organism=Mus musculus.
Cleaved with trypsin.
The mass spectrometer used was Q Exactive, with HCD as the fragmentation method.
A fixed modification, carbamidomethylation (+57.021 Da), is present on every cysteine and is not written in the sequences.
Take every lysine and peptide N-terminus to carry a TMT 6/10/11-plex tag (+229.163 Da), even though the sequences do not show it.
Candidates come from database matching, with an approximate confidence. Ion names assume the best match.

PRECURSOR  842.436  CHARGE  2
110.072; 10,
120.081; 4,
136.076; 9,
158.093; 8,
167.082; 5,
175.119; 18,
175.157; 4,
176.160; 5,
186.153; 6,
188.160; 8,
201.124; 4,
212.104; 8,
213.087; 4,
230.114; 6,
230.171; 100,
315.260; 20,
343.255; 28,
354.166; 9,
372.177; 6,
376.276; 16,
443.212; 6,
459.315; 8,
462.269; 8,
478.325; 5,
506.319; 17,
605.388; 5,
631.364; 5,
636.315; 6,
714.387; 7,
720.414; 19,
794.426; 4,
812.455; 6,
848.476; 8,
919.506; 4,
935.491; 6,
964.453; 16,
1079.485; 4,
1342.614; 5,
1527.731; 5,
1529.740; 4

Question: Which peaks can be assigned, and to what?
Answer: y1 +R = 175.119, y5 = 636.315, y9 = 964.453, y10 +D = 1079.485, b1 +L = 343.255, b2 +Y = 506.319, b3 +V = 605.388, b4 +D = 720.414, b6 +AG = 848.476, b7 +A = 919.506, y1-NH3 = 158.093, a1 = 315.260, a2 = 478.325, imm. Y = 136.076, whole tag = 230.171

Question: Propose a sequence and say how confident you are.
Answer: LYVDAGAETMTQR
Reliability: 99%

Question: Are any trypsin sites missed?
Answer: No missed cleavages.

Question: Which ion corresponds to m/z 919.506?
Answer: m/z 919.506 represents b7, namely the first 7 residues (LYVDAGA), charge 1+.

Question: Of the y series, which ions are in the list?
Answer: y1, y5, y9 and y10.

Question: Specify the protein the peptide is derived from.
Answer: Adenylate kinase isoenzyme 1 (Ak1, Q9R0Y5), residues 116 to 128.